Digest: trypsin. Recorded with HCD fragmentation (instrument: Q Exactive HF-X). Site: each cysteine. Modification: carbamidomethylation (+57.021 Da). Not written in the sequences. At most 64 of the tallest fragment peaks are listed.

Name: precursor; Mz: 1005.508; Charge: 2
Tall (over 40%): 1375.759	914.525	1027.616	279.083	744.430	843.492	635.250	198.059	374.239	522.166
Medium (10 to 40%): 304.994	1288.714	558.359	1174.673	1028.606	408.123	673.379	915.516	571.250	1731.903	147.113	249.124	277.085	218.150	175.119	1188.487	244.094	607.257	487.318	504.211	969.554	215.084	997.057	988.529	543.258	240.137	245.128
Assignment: MM(+15.99)ENIGNFLAVAESLGVAK (possible, 50%); or M(+15.99)MENIGNFLAVAESLGVAK (possible, 40%)
Precursor neutral mass: 2009.001 Da
Assignments, taking the likeliest candidate: 147.113 y1, 215.084 b2-CH4SO, 218.150 y2, 279.083 b2, 374.239 y4, 408.123 b3, 487.318 y5, 504.211 int(M(+15.99)ENI), 522.166 b4, 571.250 b5-CH4SO, 607.257 a5, 635.250 b5, 1375.759 y14, 1731.903 y17